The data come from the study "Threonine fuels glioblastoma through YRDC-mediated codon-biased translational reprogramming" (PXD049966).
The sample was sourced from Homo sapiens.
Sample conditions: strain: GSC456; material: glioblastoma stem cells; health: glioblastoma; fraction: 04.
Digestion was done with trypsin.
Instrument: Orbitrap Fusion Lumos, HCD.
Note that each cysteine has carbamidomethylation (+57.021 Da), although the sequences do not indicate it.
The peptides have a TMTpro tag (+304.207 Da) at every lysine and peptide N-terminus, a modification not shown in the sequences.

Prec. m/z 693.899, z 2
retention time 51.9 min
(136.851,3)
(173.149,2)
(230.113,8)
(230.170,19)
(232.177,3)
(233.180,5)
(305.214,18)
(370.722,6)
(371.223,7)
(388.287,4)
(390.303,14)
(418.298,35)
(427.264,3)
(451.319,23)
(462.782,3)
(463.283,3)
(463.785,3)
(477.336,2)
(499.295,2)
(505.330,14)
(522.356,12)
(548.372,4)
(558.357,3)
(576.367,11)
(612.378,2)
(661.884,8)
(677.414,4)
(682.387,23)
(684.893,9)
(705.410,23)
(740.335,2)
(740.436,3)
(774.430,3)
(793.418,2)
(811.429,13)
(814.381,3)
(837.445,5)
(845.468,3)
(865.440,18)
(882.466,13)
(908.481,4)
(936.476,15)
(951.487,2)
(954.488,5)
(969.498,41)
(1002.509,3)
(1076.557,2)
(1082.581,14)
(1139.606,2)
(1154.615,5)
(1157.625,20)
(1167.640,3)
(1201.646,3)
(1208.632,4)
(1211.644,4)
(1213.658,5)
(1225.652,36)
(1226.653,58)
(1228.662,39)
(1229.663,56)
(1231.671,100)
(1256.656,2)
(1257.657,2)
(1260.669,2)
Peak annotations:
| m/z | ion |
|---|---|
| 969.50 | y6 |
| 418.30 | b1 |
| 451.32 | y1 |
| 705.41 | b4 |
| 682.39 | y3 |
| 305.21 | whole tag |
| 865.44 | b5 |
| 936.48 | b6 |
| 390.30 | a1 |
| 505.33 | b2 |
| 882.47 | y5 |
| 811.43 | y4 |
| 522.36 | y2 |
| 576.37 | b3 |
| 684.89 | parent-H2O 2+ |
| 837.45 | a5 |
| 908.48 | a6 |
| 677.41 | a4 |
| 548.37 | a3 |
| 558.36 | b3-H2O |
| 951.49 | y6-H2O |
| 477.34 | a2 |
| 793.42 | y4-H2O |
Putative IDs:
1) LSAECAK (prob. 99%)
Modified residues: only the fixed ones
Theoretical neutral mass: 1385.7834 Da
Explained intensity: 40%
Cleavages seen: 6 of 6
Source protein: Insulin-degrading enzyme (IDE, P14735)
Taxon: Homo sapiens
Order not shown by the fragments: none